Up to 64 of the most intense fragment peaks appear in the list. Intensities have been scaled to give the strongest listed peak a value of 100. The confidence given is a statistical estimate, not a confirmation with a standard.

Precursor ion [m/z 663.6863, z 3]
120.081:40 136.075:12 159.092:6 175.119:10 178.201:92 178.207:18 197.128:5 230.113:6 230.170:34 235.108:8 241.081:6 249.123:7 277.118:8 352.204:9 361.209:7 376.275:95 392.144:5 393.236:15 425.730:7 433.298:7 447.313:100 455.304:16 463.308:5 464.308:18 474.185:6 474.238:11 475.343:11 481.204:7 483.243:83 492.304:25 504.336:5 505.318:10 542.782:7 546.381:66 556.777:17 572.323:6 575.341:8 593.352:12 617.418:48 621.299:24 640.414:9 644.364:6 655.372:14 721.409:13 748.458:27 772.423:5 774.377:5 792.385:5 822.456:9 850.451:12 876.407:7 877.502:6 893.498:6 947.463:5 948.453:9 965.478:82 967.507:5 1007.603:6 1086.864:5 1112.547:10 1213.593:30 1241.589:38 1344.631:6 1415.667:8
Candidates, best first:
1) RVHVTQEDFEMAVAK(+229.16) (prob. 99%)
Modifications: a TMT 6/10/11-plex tag on K15 | Chemical formula: C84[13C]4H142N23[15N]O26S | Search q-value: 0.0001 | Protein: 26S proteasome regulatory subunit 8 (Psmc5, P62196) | Species: Mus musculus | Neutral mass: 1988.037 Da | Stretches of unproven order: R1-H3
Assigned peaks:
- 120.081: b2-NH3++
- 230.113: int TQ
- 230.170: intact tag
- 249.123: int FE-CO
- 277.118: int FE
- 352.204: b6-H2O++
- 361.209: b6++
- 376.275: y1
- 392.144: int EDF
- 393.236: b3
- 425.730: b7++
- 447.313: y2
- 464.308: a4
- 474.185: int TQED
- 474.238: b8-H2O++
- 483.243: b8++
- 492.304: b4
- 546.381: y3
- 556.777: b9++
- 575.341: b5-H2O
- 593.352: b5
- 617.418: y4
- 621.299: b10++
- 721.409: b6
- 748.458: y5
- 822.456: a7
- 850.451: b7
- 877.502: y6
- 947.463: b8-H2O
- 948.453: b8-NH3
- 965.478: b8
- 1112.547: b9
- 1213.593: a10
- 1241.589: b10

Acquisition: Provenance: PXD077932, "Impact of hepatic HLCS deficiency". The sample was taken from Mus musculus. Sample conditions: run type: fraction series; material: liver; genotype: Hlcs floxed; time: 24 h fasted; tmt mix: eGFP-injected control and iCre-injected Hlcs liver knockout; fraction: 19. For digestion, trypsin was used. Precursors were fragmented using HCD; instrument: Orbitrap Fusion Lumos.